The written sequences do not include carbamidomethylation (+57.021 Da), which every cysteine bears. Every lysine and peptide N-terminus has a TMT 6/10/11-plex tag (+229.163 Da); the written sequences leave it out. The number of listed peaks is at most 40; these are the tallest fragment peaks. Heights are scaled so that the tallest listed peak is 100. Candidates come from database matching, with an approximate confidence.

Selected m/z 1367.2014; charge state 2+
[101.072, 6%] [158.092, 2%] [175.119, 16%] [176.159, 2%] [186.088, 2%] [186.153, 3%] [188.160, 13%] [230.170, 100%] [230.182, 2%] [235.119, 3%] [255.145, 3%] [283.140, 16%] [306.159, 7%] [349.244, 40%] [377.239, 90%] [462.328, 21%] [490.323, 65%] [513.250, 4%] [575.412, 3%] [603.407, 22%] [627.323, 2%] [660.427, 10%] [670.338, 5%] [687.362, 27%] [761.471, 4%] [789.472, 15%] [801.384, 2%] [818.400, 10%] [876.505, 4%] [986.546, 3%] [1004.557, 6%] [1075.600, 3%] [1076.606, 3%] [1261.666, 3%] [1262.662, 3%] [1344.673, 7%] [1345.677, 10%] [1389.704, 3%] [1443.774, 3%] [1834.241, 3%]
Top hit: FIIGESQAGEQPTQTVMPGQVMR
Probability: 99%
Theoretical neutral mass: 2732.3829 Da
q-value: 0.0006
From protein: Gephyrin (Gphn, Q8BUV3)
Residues: 421-443
Protein's organism: Mus musculus
Neutral mass: 2732.388 Da
Order taken from the database: P12-V16, P18-V21
Peak assignments:
- 230.170: intact tag
- 377.239: b1
- 490.323: b2
- 349.244: a1
- 687.362: y6
- 603.407: b3
- 462.328: a2
- 283.140: int PGQ
- 175.119: y1
- 789.472: b5
- 660.427: b4
- 818.400: y7
- 1345.677: y12 isotope
- 306.159: y2
- 1344.673: y12
- 101.072: imm. Q
- 1004.557: b7
- 670.338: y6-17
- 761.471: a5
- 876.505: b6
- 513.250: int PGQVM
- 575.412: a3
- 986.546: b7-18
- 1076.606: b8 isotope
- 1262.662: b10 isotope
- 1261.666: b10
- 1075.600: b8
- 186.088: int GQ
- 801.384: y14^2
- 158.092: y1-17

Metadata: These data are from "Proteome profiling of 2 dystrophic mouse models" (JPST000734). Sample source (organism): Mus musculus. Sample details: strain: C57BL/6 background; material: tibialis anterior muscle; health: mixed: healthy and Duchenne muscular dystrophy models; time: 16 weeks of age; multiplexed genotypes: wild type, mdx, mdx52 (3 mice each); fraction: IEF fraction 52. The digestion used trypsin. Recorded with HCD fragmentation (instrument: Q Exactive).